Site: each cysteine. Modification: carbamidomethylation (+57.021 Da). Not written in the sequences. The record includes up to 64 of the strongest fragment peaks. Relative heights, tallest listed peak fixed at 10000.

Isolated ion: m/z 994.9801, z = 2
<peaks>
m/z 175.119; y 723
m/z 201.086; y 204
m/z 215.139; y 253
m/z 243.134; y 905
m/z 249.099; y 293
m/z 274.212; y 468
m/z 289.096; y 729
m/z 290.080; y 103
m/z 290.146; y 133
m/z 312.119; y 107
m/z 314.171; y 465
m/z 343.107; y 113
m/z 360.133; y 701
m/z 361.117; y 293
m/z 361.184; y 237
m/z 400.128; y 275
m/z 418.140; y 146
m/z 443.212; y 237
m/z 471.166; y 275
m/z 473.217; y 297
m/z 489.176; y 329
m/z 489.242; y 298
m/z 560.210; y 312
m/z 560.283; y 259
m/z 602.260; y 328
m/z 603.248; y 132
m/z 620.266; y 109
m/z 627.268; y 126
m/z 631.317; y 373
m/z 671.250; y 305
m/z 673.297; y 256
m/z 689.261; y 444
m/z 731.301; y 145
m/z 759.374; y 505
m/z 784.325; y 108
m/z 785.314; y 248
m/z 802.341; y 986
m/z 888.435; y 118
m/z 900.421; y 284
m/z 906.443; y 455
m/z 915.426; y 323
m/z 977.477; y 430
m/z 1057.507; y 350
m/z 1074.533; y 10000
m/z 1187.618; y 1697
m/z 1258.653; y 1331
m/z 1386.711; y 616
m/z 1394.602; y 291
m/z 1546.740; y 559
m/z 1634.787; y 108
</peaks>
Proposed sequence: IEAECQALPAFQAAQADR
How sure: confident, 99%
Close rivals: n/a
PTMs: only the fixed ones
Elemental formula: C84H133N25O29S
Precursor mass error: +1.7 ppm
Bonds covered: 16 of 17
Protein match: Maleylacetoacetate isomerase (maiA, Q1CYQ1)
Location: 195-212
Species: Myxococcus xanthus
Order not fixed by the main ion series: I1-E2
What each peak is:
- y1, 175.119
- y2, 290.146
- y3, 361.184
- y4, 489.242
- y5, 560.283
- y6, 631.317
- y7, 759.374
- y8, 906.443
- y9, 977.477
- y10, 1074.533
- y11, 1187.618
- y12, 1258.653
- y13, 1386.711
- y14, 1546.740
- b2, 243.134
- b3, 314.171
- b4, 443.212
- b5, 603.248
- b6, 731.301
- b7, 802.341
- b8, 915.426
- y8-18, 888.435
- y10-17, 1057.507
- b7-18, 784.325
- b7-17, 785.314
- a2, 215.139
- int. EA, 201.086
- int. CQ, 289.096
- int. EC, 290.080
- int. AEC-18, 343.107
- int. CQA, 360.133
- int. AEC, 361.117
- int. ECQ-18, 400.128
- int. ECQ, 418.140
- int. CQAL, 473.217
- int. AECQ, 489.176

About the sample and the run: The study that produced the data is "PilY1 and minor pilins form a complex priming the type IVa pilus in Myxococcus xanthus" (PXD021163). Source species: Myxococcus xanthus DK 1622. The sample: strain: DK1622 derivative. The peptides come from proteins digested with trypsin. MS/MS acquired on Q Exactive.